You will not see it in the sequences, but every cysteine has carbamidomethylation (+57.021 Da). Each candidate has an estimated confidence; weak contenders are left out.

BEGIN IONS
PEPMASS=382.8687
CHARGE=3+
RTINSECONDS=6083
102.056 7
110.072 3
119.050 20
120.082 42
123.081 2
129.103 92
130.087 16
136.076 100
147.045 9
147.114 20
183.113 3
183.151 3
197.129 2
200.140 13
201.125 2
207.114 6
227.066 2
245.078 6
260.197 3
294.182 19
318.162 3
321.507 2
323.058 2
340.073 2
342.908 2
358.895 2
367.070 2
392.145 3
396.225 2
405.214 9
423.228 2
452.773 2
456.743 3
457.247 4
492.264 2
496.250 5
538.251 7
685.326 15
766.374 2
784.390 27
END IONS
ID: YAKVFDEFK (confident, 99%)
Mods: none
Calculated monoisotopic mass: 1145.5757 Da
Bonds covered: 8 of 8
Protein match: Albumin (ALB, P02768)
Location: 394-402
Order taken from the database: none
Ion assignments: immonium Y at 136.076; y1-H2O at 129.103; immonium F at 120.082; y6 at 784.390; y1 at 147.114; y2 at 294.182; y1-NH3 at 130.087; y5 at 685.326; internal AK at 200.140; y3-H2O at 405.214; y4 at 538.251; immonium E at 102.056; a2 at 207.114; internal DE at 245.078; y7++ isotope at 457.247; internal FDE at 392.145; y7++ at 456.743; y8++ at 492.264; y6-H2O at 766.374; y3 at 423.228; internal DE-H2O at 227.066

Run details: Sample species: Homo sapiens. Experimental condition: material: colorectal tissue, microdissected cells (FFPE); clinical group: adenoma. Ions fragmented via HCD.